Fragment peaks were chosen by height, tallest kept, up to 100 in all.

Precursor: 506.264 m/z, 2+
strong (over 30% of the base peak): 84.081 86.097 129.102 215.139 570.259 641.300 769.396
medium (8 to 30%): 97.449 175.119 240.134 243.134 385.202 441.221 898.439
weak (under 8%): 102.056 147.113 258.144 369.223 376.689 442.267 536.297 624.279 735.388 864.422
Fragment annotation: y1 = 175.12 | y3 = 441.22 | y4 = 570.26 | y5 = 641.30 | y6 = 769.40 | y6^2 = 385.20 | y7 = 898.44 | b2 = 243.13 | b4 = 442.27 | y5-NH3 = 624.28 | y6-NH3^2 = 376.69 | a2 = 215.14 | internal EK-H2O = 240.13 | internal EK = 258.14 | immonium K-NH3 = 84.08 | immonium L/I = 86.10 | immonium E = 102.06
Best hit: LEKAEHER
Match confidence: secure
Elemental formula: C42H70N14O15; Intensity explained: 74%; Backbone bonds with an ion: 6 of 7; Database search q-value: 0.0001; Neutral mass: 1010.513 Da; Order not fixed by the main ion series: H6-E7

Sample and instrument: The sample under study is from Mus musculus. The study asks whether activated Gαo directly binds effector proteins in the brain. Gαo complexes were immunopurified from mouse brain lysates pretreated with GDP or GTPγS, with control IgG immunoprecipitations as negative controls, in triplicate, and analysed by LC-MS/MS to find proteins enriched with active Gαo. Experimental condition: material: whole brain lysate immunoprecipitate; treatment: control IgG IP; extract: gel plug in-gel tryptic digest. The sample was digested using trypsin. Note that the instrument was Q Exactive Plus.